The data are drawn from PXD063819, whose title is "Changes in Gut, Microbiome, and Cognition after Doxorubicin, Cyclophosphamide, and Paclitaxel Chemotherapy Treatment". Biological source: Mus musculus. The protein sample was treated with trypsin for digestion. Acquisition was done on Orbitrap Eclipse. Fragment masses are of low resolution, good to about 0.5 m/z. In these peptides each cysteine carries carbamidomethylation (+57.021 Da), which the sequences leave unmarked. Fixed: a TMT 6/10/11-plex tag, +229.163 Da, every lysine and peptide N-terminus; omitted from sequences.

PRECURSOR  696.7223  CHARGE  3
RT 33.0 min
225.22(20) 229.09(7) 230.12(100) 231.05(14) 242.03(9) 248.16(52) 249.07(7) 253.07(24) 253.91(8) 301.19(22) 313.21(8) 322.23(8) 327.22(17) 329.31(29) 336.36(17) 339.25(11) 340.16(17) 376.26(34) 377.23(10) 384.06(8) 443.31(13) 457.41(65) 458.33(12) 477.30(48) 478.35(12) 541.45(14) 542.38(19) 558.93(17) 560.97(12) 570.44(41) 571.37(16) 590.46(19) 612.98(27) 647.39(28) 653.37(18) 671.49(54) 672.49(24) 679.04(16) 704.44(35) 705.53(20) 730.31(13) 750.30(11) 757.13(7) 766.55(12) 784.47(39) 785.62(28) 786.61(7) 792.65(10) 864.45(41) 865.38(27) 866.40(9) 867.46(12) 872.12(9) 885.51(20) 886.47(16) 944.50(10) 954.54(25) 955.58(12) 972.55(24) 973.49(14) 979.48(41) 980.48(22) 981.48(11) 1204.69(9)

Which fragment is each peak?
376.26 is y1+ +K | 477.30 is y2+ +T | 590.46 is y3+ +L | 647.39 is y4+ +G | 704.44 is y5+ +G | 864.45 is y6+ +C | 979.48 is y7+ +D | 558.93 is y8++ +H | 329.31 is b1+ +V | 457.41 is b2+ +Q | 229.09 is b2++ | 570.44 is b3+ +I | 671.49 is b4+ +T | 784.47 is b5+ +L | 885.51 is b6+ +T | 972.55 is b7+ +S | 612.98 is b9++ +HD | 766.55 is b5-H2O+ | 867.46 is b6-H2O+ | 954.54 is b7-H2O+ | 301.19 is a1+ | 542.38 is a3+ | 377.23 is y1+ M+1 | 458.33 is b2+ M+1 | 478.35 is y2+ M+1 | 571.37 is b3+ M+1 | 672.49 is b4+ M+1 | 705.53 is y5+ M+1 | 865.38 is y6+ M+1 | 955.58 is b7-H2O+ M+1 | 973.49 is b7+ M+1 | 980.48 is y7+ M+1

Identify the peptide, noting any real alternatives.
* VQITLTSHDCGGLTK: 99%

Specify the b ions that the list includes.
b1, b2, b3, b4, b5, b6, b7 and b9.

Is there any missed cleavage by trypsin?
None present.